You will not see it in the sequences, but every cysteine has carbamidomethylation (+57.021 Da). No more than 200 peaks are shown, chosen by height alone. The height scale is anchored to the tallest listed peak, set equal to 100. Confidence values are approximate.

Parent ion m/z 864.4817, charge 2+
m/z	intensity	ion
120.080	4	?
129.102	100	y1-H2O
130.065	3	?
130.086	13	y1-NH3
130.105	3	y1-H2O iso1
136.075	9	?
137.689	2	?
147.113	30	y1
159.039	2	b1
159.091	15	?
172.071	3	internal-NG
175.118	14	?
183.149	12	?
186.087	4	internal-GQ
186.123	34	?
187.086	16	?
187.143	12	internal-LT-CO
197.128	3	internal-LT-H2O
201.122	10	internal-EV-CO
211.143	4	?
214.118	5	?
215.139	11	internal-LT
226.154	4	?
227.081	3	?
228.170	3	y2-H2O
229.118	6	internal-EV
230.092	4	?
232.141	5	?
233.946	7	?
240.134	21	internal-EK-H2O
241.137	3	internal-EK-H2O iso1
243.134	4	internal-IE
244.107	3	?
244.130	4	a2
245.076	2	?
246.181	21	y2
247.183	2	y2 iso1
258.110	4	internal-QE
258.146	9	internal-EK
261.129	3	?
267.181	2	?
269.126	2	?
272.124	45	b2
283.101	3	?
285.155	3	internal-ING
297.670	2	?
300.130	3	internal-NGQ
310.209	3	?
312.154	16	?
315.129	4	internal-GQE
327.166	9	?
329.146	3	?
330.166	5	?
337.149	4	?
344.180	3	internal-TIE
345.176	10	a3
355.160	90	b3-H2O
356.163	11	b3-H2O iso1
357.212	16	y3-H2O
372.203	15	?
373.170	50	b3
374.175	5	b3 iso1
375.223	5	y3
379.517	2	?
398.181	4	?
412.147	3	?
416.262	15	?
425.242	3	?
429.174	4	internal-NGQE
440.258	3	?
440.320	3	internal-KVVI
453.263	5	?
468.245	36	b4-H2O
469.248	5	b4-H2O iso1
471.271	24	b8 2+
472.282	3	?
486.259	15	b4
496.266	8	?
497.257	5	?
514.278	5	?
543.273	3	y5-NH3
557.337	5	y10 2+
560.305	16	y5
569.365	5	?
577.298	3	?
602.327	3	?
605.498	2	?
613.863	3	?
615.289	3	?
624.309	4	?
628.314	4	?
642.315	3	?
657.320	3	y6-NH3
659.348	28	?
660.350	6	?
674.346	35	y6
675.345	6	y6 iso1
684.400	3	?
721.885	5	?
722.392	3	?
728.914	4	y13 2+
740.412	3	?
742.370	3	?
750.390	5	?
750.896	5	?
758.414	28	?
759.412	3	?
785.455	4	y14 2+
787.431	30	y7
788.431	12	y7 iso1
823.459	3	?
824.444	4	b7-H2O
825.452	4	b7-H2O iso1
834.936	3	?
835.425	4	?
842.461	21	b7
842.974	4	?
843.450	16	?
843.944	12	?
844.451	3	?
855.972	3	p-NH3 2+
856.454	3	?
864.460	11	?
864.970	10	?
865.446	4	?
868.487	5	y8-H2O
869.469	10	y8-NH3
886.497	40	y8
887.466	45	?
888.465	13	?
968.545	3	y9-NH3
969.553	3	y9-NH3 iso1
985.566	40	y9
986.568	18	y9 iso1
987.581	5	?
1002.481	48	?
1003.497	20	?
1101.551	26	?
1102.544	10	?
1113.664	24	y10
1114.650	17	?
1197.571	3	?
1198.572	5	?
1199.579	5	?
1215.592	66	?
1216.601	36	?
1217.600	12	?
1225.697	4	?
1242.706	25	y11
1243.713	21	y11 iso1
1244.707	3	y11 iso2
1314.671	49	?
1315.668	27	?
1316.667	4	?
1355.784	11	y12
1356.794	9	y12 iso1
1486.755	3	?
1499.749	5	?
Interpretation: [+43.0058]-DLTIEKVVINGQEVK (0.99)
Modifications: carbamylation on the N-terminus
Formula: C75H130N20O26
Explained intensity: 53%
Backbone bonds with an ion: 13 of 14
Protein: Leukotriene A-4 hydrolase (LTA4H, P09960)
Taxon: Homo sapiens
Measured neutral mass: 1726.949 Da
Order taken from the database: G11-Q12

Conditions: The sample is from Homo sapiens. Experimental condition: material: lung tissue; clinical group: adjacent non-tumor lung; method: label-free LC-MS/MS, Q Exactive, basic reversed-phase fractionation; fraction: bRPLC fraction 03. Protease used: trypsin. Fragmentation used: HCD.